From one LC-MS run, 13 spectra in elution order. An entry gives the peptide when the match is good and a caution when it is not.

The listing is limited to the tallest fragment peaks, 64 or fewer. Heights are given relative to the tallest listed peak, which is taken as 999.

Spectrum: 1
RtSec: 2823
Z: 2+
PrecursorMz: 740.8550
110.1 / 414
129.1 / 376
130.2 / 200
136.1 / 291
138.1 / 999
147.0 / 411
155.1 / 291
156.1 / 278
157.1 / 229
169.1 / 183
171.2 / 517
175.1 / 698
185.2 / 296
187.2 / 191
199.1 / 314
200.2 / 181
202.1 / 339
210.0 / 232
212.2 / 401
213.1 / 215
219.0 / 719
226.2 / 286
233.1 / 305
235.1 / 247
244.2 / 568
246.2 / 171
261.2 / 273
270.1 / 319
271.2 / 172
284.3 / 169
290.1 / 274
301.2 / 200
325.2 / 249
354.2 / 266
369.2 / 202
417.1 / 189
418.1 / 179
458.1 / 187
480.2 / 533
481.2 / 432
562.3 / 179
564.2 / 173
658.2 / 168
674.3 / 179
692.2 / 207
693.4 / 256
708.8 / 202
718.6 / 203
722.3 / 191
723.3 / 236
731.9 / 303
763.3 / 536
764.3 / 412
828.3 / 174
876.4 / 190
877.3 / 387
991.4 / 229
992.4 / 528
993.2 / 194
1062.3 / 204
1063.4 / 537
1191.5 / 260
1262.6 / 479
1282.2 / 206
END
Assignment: AM[Oxidation]AGAADIAQFNGAR selected as M+1 (confidence 0.98)
Modifications: oxidation on M2; Formula: C61H98N20O21S; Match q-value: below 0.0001; Order taken from the database: A1-M2, G4-A5, N12-G13
Marked peaks:
  175.1 y(1)
  219.0 b(2)
  246.2 y(2)
  290.1 b(3)
  417.1 y(4)
  564.2 y(5)
  674.3 y(6)-18
  692.2 y(6)
  763.3 y(7)
  876.4 y(8)
  991.4 y(9)
  1062.3 y(10)
  1063.4 b(11)

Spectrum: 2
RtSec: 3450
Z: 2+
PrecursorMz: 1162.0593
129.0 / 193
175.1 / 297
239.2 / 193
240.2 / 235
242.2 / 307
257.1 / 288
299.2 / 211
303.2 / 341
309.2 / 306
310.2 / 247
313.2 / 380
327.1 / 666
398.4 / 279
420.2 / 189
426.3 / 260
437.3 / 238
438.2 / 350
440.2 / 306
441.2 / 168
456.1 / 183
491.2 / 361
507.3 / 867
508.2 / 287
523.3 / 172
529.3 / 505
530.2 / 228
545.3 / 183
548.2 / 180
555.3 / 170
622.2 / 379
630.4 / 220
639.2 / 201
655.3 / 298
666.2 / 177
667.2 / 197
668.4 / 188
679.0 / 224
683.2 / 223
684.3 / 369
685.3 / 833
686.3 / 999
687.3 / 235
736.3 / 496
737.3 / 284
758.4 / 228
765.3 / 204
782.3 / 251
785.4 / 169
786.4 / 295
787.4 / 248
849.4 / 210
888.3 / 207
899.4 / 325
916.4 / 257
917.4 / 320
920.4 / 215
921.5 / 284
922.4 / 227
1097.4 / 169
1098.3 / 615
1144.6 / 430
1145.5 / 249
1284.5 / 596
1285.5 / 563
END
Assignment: QQPTQLNEVPWNEQTPEQR selected as M+1 (confidence 0.90)
Modifications: none; Formula: C99H152N30O35; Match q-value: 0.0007; Order taken from the database: P3-V9, P10-E13, P16-E17
Marked peaks:
  175.1 y(1)
  239.2 b(2)-18
  240.2 b(2)-17
  257.1 b(2)
  303.2 y(2)
  437.3 b(4)-18
  438.2 b(4)-17
  529.3 y(4)
  530.2 y(4) isotope
  555.3 a(5)
  630.4 y(5)
  758.4 y(6)
  782.3 a(7)
  921.5 b(8)-18
  1284.5 y(10)
  1285.5 y(10) isotope

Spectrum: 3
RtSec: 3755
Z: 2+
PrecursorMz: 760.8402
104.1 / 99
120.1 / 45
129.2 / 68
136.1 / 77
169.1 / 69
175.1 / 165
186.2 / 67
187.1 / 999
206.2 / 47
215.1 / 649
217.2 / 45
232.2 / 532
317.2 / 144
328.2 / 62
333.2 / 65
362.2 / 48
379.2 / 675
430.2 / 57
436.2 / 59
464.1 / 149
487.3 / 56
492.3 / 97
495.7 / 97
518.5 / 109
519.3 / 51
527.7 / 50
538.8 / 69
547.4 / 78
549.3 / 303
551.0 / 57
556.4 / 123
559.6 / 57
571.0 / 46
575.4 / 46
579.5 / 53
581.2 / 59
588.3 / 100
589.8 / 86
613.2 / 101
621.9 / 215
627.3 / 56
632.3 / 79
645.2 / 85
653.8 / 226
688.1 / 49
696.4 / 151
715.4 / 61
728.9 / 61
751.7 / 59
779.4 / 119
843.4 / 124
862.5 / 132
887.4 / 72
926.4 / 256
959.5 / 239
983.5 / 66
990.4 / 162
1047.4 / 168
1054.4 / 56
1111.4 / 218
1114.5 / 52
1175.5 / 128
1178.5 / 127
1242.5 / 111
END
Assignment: TLMGQMM[Dioxidation]M[Oxidation]GIFGR (confidence 0.65) or TLMGQM[Dioxidation]MM[Oxidation]GIFGR (confidence 0.25)
Same sequence; the site is what is uncertain.
Source protein: Uncharacterized protein (SPN3US_0022, G5DEB5)
Marked peaks under the best match:
  104.1 Imm-M
  120.1 Imm-F
  175.1 y(1)
  187.1 a(2)
  215.1 b(2)
  232.2 y(2)
  328.2 b(3)-18
  362.2 y(3)-17
  379.2 y(3)
  430.2 y(7)^2+
  492.3 y(4)
  495.7 y(8)^2+
  549.3 y(5)
  588.3 y(10)^2+
  653.8 y(11)^2+
  696.4 y(6)
  990.4 y(8)
  1114.5 a(10)
  1175.5 y(10)

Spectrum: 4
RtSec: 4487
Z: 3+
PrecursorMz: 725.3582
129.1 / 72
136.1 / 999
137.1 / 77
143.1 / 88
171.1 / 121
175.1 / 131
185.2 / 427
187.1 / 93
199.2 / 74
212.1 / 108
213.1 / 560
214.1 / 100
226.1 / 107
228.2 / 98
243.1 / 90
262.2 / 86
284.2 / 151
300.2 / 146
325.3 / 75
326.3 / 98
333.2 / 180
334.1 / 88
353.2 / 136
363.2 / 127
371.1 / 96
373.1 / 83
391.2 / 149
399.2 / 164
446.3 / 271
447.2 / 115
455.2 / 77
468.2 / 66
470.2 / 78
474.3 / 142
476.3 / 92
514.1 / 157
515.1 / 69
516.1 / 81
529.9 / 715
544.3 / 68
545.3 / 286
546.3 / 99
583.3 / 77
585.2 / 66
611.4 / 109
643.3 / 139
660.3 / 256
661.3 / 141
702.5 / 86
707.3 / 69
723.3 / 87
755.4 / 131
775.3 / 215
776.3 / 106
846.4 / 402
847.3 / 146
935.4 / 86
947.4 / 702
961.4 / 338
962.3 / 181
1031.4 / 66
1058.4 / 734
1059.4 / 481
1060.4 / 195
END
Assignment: LVLEGAN[Deamidated]GPTYPDADDVLASR (confidence 0.90)
Modifications: deamidation on N7; Formula: C94H148N24O35; Mass error: -0.5 ppm; Order taken from the database: G5-A6, N7-G8, P9-T10
Marked peaks:
  136.1 Imm-Y
  175.1 y(1)
  185.2 a(2)
  213.1 b(2)
  262.2 y(2)
  326.3 b(3)
  333.2 y(3)
  446.3 y(4)
  455.2 b(4)
  468.2 b(10)-18^2+
  529.9 y(10)^2+
  545.3 y(5)
  546.3 y(5) isotope
  583.3 b(6)
  611.4 y(11)^2+
  643.3 y(6)-17
  660.3 y(6)
  661.3 y(6) isotope
  755.4 b(8)
  775.3 y(7)
  776.3 y(7) isotope
  846.4 y(8)
  847.3 y(8) isotope
  935.4 b(10)-18
  961.4 y(9)
  962.3 y(9) isotope
  1031.4 y(20)^2+
  1058.4 y(10)
  1059.4 y(10) isotope

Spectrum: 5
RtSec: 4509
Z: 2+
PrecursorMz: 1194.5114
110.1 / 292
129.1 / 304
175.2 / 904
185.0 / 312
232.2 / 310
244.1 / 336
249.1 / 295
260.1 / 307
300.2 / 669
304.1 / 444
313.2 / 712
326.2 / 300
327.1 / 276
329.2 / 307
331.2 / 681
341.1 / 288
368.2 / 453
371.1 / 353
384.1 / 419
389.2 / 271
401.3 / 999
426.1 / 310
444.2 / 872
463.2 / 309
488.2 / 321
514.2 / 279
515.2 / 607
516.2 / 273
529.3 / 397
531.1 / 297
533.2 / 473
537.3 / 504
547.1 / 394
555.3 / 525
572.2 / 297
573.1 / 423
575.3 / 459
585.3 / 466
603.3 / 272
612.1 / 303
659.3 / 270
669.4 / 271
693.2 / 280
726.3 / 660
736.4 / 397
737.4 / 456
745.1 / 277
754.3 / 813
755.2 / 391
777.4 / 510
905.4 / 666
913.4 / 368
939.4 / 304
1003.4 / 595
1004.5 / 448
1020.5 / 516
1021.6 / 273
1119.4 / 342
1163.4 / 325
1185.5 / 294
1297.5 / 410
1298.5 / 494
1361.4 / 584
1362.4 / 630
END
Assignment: ENSMAC[Carbamidomethyl]VSFPTC[Carbamidomethyl]PLAM[Oxidation]AEAER selected as M+1 (confidence 0.99)
Modifications: carbamidomethylation on C6, carbamidomethylation on C12 and oxidation on M16; Formula: C97H155N27O35S4; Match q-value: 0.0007; Order taken from the database: E1-N2, M4-A5, V7-F9, P10-T11, P13-M16, A17-A19
Marked peaks:
  175.2 y(1)
  244.1 b(2)
  304.1 y(2)
  313.2 b(3)-18
  331.2 b(3)
  444.2 b(4)-18
  515.2 b(5)-18
  533.2 b(5)
  575.3 y(5)
  693.2 b(6)
  1003.4 y(9)
  1004.5 y(9) isotope
  1163.4 y(10)
  1361.4 y(12)

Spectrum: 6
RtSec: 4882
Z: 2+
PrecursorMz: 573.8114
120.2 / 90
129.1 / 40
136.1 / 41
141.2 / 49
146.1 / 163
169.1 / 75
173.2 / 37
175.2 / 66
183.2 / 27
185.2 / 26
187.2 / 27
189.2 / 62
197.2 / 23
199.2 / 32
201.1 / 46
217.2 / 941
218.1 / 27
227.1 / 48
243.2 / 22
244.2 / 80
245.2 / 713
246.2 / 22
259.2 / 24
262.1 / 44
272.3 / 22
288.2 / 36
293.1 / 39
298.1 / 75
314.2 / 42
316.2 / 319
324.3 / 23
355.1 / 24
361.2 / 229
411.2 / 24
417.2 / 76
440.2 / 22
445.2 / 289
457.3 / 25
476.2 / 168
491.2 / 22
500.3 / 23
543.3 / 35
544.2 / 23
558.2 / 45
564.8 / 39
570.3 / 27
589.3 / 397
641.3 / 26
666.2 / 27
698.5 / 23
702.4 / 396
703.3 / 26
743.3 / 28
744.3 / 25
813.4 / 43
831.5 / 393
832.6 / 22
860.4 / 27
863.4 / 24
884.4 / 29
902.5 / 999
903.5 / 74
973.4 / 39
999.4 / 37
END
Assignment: [Delta:H(2)C(2)]-FAAEIIDVSR (confidence 0.45)
Marked peaks:
  120.2 Imm-F
  146.1 a(1)
  175.2 y(1)
  217.2 a(2)
  227.1 b(2)-18
  244.2 y(2)-18
  245.2 b(2)
  262.1 y(2)
  288.2 a(3)
  298.1 b(3)-18
  316.2 b(3)
  361.2 y(3)
  417.2 a(4)
  445.2 b(4)
  476.2 y(4)
  558.2 b(5)
  564.8 p-18^2+
  589.3 y(5)
  702.4 y(6)
  703.3 y(6) isotope
  813.4 y(7)-18
  831.5 y(7)
  832.6 y(7) isotope
  884.4 y(8)-18
  902.5 y(8)
  903.5 y(8) isotope

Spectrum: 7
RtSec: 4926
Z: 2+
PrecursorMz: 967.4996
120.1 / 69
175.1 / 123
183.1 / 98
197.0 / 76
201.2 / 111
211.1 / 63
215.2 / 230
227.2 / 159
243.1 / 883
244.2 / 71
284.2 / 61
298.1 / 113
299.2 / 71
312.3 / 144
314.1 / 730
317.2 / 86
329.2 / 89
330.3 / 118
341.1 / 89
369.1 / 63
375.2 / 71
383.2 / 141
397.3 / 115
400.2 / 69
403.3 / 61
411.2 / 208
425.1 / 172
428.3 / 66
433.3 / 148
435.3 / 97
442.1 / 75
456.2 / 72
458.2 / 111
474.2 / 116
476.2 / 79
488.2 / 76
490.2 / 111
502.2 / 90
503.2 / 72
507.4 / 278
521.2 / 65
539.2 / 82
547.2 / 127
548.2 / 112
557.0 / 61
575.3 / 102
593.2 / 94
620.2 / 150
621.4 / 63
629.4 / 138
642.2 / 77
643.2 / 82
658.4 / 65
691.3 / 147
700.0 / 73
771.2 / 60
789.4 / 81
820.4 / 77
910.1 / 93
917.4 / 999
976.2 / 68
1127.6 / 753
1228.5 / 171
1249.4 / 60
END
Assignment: IEAFSGTTPLPEALW[Dioxidation]AAK (confidence 0.85)
Modifications: dioxidation on W15; Formula: C89H136N20O28; Mass error: +0.7 ppm; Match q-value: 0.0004; Source protein: Putative endodeoxyribonuclease (SPN3US_0206, G5DEU9); Order taken from the database: I1-E2, F4-S5, G6-T7, P9-L10, L14-K18
Marked peaks:
  120.1 Imm-F
  215.2 a(2)
  243.1 b(2)
  314.1 b(3)
  433.3 a(4)
  490.2 y(4)-17
  548.2 b(5)
  620.2 y(5)
  621.4 y(5) isotope
  691.3 y(6)
  789.4 b(8)-18
  820.4 y(7)
  917.4 y(8)
  1127.6 y(10)
  1228.5 y(11)

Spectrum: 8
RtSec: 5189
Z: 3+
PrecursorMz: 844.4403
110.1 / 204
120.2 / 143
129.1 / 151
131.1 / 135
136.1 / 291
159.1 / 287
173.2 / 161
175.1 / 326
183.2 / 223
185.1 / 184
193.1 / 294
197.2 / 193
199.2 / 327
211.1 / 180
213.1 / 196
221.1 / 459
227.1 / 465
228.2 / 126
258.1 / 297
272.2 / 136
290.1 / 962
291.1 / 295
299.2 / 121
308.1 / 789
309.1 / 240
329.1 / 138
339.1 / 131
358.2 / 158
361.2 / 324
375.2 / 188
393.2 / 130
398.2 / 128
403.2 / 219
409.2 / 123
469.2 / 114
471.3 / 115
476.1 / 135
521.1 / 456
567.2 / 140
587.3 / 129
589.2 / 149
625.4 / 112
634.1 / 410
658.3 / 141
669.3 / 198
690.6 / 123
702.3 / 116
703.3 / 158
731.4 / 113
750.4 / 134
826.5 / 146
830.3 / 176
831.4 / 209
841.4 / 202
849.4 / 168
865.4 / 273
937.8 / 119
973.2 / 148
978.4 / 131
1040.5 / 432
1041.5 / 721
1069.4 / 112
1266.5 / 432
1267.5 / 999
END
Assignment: SAVASAVAHQLHAAFLDGDFLHPR selected as M+1 (confidence 0.98)
Modifications: none; Formula: C114H172N34O32; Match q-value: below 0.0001; Order taken from the database: S1-A2, S5-V7, H9-H12, L16-D17, G18-D19, F20-L21
Marked peaks:
  110.1 Imm-H
  120.2 Imm-F
  131.1 a(2)
  159.1 b(2)
  175.1 y(1)
  258.1 b(3)
  272.2 y(2)
  329.1 b(4)
  409.2 y(3)
  469.2 b(6)-18
  587.3 b(12)^2+
  625.4 y(16)^3+
  658.3 b(14)^2+
  669.3 y(5)
  731.4 b(15)^2+
  841.4 y(7)
  937.8 y(16)^2+
  973.2 y(17)^2+
  1069.4 y(9)

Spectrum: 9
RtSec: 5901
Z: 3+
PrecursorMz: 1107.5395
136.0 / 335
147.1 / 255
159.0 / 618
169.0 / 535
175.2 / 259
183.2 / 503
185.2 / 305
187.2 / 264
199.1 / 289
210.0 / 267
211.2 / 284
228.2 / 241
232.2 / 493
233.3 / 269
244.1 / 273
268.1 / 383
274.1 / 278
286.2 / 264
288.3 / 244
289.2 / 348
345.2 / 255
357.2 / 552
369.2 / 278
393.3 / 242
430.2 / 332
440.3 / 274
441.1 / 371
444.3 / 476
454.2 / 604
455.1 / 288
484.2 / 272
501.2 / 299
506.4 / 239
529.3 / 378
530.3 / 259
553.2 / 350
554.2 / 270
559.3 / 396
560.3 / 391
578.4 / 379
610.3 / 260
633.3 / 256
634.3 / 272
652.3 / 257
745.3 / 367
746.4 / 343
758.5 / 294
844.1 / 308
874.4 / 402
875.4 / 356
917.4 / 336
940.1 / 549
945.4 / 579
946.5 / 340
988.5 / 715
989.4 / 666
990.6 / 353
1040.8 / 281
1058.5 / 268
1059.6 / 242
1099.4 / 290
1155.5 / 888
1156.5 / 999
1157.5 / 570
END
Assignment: [Delta:H(2)C(2)]-AAVEGVVAHGAPYSWENLC[Carbamidomethyl]QPLAEADDVLGR (confidence 0.90)
Modifications: an acetaldehyde adduct on the N-terminus and carbamidomethylation on C19; Mass error: +1.1 ppm; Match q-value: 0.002; Order taken from the database: A1-A2, A8-G10, P12-Q20, A25-D26
Marked peaks:
  136.0 Imm-Y
  159.0 Imm-W
  169.0 b(2)
  175.2 y(1)
  199.1 b(4)^2+
  232.2 y(2)
  268.1 b(3)
  345.2 y(3)
  444.3 y(4)
  454.2 b(5)
  553.2 b(6)
  559.3 y(5)
  578.4 y(11)^2+
  634.3 b(7)-18
  652.3 b(7)
  745.3 y(7)
  874.4 y(8)
  917.4 b(10)
  945.4 y(9)
  946.5 y(9) isotope
  988.5 b(11)
  1058.5 y(10)
  1155.5 y(11)

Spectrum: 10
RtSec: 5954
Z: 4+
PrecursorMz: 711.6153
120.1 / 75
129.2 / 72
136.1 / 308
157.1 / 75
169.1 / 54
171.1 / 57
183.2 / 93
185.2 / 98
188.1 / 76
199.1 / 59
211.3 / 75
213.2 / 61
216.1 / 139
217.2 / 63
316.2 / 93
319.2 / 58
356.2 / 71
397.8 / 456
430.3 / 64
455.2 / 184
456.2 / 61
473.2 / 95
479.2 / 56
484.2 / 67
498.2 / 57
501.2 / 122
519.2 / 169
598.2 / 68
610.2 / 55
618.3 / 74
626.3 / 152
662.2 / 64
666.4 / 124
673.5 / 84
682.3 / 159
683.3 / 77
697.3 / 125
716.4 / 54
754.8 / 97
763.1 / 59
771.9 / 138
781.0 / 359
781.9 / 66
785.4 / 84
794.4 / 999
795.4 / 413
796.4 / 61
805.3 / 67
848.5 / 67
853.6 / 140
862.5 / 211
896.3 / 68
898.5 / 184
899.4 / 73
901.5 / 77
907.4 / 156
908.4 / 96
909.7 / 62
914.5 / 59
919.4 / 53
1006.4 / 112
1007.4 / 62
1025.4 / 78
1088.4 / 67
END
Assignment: NTTGVGVNRPGC[Carbamidomethyl]FAEYLVIPAFNAFK selected as M+1 (confidence 0.99)
Modifications: carbamidomethylation on C12; Formula: C130H196N34O36S; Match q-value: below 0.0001; Order taken from the database: N1-T2, T3-V5, G6-A14, A24-K26
Marked peaks:
  120.1 Imm-F
  136.1 Imm-Y
  183.2 y(3)^2+
  188.1 a(2)
  199.1 b(2)-17
  216.1 b(2)
  356.2 b(4)-18
  397.8 y(7)^2+
  455.2 b(5)-18
  473.2 b(5)
  479.2 y(4)
  626.3 y(5)
  697.3 y(6)
  716.4 b(14)^2+
  771.9 b(15)-18^2+ or y(20)^3+
  781.0 b(15)^2+
  794.4 y(7)
  795.4 y(7) isotope
  853.6 b(16)-18^2+
  862.5 b(16)^2+
  907.4 y(8)
  908.4 y(8) isotope
  1006.4 y(9)
  1007.4 y(9) isotope

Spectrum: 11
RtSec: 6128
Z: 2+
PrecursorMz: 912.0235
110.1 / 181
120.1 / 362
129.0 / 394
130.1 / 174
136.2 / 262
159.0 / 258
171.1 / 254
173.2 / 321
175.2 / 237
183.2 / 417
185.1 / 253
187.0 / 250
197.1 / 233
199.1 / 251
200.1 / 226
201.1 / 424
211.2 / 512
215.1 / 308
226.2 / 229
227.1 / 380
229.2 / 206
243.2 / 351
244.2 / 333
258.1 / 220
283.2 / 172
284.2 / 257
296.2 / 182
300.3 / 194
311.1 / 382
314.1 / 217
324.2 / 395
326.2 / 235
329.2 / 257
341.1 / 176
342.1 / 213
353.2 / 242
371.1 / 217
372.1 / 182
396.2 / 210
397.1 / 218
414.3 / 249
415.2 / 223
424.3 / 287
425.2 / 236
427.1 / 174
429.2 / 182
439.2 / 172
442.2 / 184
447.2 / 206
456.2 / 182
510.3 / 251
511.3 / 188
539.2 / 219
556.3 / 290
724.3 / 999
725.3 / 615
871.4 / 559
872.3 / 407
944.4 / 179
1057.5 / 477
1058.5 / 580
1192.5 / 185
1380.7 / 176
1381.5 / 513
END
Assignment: SLLGAPLIWFPAPAVNR selected as M+1 (confidence 0.99)
Modifications: none; Formula: C88H136N22O20; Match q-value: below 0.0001; Order taken from the database: S1-L2, P6-I8, P11-A12, P13-N16
Marked peaks:
  120.1 Imm-F
  159.0 Imm-W
  173.2 a(2)
  175.2 y(1)
  201.1 b(2)
  296.2 b(3)-18
  314.1 b(3)
  353.2 b(4)-18
  371.1 b(4)
  414.3 a(5)
  424.3 b(5)-18
  442.2 b(5)
  539.2 b(6) or y(5)-17
  556.3 y(5)
  724.3 y(7)
  725.3 y(7) isotope
  871.4 y(8)
  1057.5 y(9)
  1380.7 y(12)

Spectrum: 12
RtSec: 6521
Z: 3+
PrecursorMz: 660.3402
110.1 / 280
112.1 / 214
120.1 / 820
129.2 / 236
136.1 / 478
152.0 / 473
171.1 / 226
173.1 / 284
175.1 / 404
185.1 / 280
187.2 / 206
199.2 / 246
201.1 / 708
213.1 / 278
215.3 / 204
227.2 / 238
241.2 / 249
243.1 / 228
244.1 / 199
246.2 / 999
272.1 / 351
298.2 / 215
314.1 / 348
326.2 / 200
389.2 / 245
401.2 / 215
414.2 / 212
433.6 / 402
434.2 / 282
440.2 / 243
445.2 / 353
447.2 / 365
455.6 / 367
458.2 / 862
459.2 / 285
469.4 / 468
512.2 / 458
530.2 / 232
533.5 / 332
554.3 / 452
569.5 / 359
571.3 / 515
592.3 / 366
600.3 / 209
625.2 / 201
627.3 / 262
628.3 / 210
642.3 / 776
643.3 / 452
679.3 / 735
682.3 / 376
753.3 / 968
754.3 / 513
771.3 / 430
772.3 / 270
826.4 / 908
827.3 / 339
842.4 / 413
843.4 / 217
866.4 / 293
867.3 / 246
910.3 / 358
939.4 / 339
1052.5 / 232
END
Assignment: [Delta:H(2)C(2)]-ELGLDQAIAEAAEAIPDAR (confidence 0.75)
Marked peaks:
  175.1 y(1)
  241.2 a(2)
  246.2 y(2)
  326.2 b(3)
  440.2 y(4)-18
  458.2 y(4)
  459.2 y(4) isotope
  469.4 b(9)^2+
  554.3 b(5)
  569.5 b(11)^2+
  571.3 y(5)
  625.2 y(6)-17
  642.3 y(6)
  682.3 b(6)
  753.3 b(7)
  754.3 b(7) isotope
  771.3 y(7)
  772.3 y(7) isotope
  842.4 y(8)
  843.4 y(8) isotope
  866.4 b(8)

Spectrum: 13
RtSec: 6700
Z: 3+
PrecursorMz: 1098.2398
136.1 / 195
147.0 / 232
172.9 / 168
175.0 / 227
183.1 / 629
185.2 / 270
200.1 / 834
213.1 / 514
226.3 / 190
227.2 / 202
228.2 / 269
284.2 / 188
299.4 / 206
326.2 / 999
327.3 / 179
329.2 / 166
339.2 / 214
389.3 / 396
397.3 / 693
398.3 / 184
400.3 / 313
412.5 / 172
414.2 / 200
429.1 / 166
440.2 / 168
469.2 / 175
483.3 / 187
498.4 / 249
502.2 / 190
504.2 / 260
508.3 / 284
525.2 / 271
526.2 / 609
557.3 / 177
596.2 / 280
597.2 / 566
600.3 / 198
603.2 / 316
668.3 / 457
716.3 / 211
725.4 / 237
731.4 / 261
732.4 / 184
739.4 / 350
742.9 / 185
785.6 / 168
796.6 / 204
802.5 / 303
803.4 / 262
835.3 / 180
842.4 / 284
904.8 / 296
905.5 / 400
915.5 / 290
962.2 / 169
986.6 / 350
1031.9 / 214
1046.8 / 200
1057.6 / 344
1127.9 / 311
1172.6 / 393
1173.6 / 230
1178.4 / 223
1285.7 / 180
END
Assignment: AQPDLAEAAATTTENPLQK[Carbamidomethyl]IDAALAQVDTLR (confidence 0.70)
Marked peaks:
  175.0 y(1)
  200.1 b(2)
  389.3 y(3)
  504.2 y(4)
  525.2 b(5)
  596.2 b(6)
  603.2 y(5)
  725.4 b(7)
  731.4 y(6)
  742.9 b(15)^2+
  802.5 y(7)
  905.5 y(16)^2+
  915.5 y(8)
  962.2 y(17)^2+
  986.6 y(9)
  1031.9 y(29)^3+
  1057.6 y(10)
  1127.9 y(20)^2+
  1172.6 y(11)
  1173.6 y(11) isotope
  1178.4 y(21)^2+
  1285.7 y(12)

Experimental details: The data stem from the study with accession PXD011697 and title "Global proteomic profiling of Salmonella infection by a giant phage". Taxonomy: Salmonella phage SPN3US. The sample: material: cells; medium: M9CA medium with glucose. Proteolysis: trypsin. Instrument = Orbitrap Fusion Lumos. Fragment m/z values are accurate only to about 0.5.